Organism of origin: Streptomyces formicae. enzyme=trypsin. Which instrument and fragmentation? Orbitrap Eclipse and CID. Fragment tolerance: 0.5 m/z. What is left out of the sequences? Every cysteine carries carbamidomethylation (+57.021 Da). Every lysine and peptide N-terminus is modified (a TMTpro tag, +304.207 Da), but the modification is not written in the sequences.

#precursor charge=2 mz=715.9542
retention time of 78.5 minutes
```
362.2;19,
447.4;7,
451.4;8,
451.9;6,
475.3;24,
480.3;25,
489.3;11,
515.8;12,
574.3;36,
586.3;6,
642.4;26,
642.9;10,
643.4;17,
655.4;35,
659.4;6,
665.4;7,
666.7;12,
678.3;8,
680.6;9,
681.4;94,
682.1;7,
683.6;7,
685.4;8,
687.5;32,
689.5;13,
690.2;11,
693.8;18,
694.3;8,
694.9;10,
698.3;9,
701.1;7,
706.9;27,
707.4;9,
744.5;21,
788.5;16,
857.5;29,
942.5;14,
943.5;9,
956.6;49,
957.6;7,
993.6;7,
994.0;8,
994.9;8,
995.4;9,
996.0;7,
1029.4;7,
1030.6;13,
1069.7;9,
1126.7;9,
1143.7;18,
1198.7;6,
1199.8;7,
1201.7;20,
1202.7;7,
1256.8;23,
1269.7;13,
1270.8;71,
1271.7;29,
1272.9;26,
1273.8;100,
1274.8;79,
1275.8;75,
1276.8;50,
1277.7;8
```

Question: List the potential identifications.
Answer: GIVLTGGGALLR (0.99)

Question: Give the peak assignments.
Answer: 362.2 -> b1, 447.4 -> a2, 475.3 -> b2, 574.3 -> b3, 586.3 -> y6, 659.4 -> a4, 687.5 -> b4, 706.9 -> prec-18^2, 744.5 -> y8, 788.5 -> b5, 857.5 -> y9, 956.6 -> y10, 957.6 -> y10 M+1, 1030.6 -> b9, 1069.7 -> y11, 1143.7 -> b10, 1256.8 -> b11

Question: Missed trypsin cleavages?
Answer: None present.